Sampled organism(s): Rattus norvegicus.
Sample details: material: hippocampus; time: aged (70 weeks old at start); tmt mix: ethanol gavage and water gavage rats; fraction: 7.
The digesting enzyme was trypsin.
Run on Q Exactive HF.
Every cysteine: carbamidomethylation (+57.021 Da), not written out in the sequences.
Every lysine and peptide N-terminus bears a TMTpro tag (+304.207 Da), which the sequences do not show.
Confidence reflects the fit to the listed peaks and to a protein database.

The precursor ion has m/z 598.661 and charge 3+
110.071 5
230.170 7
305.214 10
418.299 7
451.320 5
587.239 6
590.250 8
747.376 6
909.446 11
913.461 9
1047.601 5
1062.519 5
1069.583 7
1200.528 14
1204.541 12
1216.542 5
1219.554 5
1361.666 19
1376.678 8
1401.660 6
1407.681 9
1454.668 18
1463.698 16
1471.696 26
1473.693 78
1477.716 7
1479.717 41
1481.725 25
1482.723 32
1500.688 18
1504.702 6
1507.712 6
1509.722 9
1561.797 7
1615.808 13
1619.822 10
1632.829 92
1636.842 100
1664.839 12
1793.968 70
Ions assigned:
| m/z | ion |
|---|---|
| 451.320 | y1 |
| 1062.519 | y6 |
| 1376.678 | y9 |
| 418.299 | b1 |
| 1069.583 | b7 |
| 1793.968 | precursor |
| 305.214 | whole tag |
Proposed sequence: INSITVDNCK with a sodium ion in place of a proton (+21.982 Da) (unlocalised)
Match probability: 0.35
Could also be: n/a